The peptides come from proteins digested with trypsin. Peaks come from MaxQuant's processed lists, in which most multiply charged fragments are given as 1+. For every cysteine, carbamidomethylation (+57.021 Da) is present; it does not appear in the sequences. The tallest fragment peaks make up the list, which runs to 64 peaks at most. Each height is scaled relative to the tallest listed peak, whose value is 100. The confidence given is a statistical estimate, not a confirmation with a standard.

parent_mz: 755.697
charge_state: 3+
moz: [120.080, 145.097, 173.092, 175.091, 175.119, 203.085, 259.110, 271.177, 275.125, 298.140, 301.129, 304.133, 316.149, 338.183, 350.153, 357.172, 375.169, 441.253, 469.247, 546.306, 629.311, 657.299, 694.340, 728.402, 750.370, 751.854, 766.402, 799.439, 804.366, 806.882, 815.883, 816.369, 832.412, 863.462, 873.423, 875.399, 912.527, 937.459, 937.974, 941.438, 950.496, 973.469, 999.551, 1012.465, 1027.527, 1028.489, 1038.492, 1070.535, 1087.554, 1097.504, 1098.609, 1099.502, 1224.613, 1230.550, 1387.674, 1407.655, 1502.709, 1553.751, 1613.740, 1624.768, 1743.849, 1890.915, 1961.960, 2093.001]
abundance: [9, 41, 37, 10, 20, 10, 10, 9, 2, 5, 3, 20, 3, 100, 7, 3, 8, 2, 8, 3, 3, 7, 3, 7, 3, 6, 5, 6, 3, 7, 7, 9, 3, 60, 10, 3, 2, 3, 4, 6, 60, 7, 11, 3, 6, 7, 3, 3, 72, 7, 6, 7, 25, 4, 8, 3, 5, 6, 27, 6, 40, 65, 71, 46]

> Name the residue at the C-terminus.
R = arginine.

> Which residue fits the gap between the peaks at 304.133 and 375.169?
The difference is 71.036, which corresponds to alanine (A), residue mass 71.037.

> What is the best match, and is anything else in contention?
TAMAFLQDYHHSPSILDYR, probability 0.99

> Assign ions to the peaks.
y2 (338.183), y9 (1087.554), y16 (1961.960), y15 (1890.915), y7 (863.462), y8 (950.496), y17 (2093.001), a2 (145.097), y14 (1743.849), b2 (173.092), y13-NH3 (1613.740), y10 (1224.613), b3 (304.133), y1 (175.119), int. AM-CO (175.091), int. AM (203.085), imm(F) (120.080), y11 (1387.674), b4 (375.169), y13-H2O++ (806.882), y13++ (815.883), int. MAF (350.153), y12++ (751.854), y12 (1502.709), y6 (766.402), y11++ (694.340), y9-NH3 (1070.535), y17-NH3++ (1038.492), int. YH (301.129), int. HH (275.125)

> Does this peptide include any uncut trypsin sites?
There are none.

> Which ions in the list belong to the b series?
b2, b3 and b4.

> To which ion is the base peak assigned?
Ion y2 is the peak at m/z 338.183: the last 2 residues (YR), charge 1+.